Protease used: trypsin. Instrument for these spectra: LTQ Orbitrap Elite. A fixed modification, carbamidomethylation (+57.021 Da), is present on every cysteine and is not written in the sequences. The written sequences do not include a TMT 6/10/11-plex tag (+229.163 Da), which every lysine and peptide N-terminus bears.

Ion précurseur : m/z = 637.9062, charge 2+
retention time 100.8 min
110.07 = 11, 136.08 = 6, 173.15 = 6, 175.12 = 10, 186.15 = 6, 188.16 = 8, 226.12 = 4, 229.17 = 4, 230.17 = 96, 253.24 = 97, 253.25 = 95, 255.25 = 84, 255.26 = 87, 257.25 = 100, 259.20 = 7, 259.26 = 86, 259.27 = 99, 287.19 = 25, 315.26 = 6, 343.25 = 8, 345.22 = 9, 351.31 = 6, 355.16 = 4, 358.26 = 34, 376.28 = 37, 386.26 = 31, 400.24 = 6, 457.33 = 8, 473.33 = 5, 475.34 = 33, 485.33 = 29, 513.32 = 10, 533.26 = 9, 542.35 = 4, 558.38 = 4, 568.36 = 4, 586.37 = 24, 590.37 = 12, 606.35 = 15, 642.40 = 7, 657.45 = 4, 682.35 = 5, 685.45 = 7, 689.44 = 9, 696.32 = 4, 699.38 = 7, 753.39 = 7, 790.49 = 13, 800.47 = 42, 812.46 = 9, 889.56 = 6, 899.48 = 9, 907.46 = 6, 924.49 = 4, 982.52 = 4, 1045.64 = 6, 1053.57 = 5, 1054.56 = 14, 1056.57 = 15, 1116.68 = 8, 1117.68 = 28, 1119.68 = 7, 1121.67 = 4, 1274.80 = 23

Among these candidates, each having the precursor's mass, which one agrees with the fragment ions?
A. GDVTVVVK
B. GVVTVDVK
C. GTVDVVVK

B, i.e. GVVTVDVK.

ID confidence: 99%
Peaks accounted for:
- cleaved tag, 230.17
- a1, 259.20
- b1, 287.19
- y4(2+), 345.22
- a2, 358.26
- y1, 376.28
- b2, 386.26
- a3, 457.33
- y2, 475.34
- b3, 485.33
- a4, 558.38
- b4-H2O, 568.36
- b4, 586.37
- y3, 590.37
- a5, 657.45
- b5, 685.45
- y4, 689.44
- y5, 790.49
- b6, 800.47
- y6, 889.56
- parent, 1274.80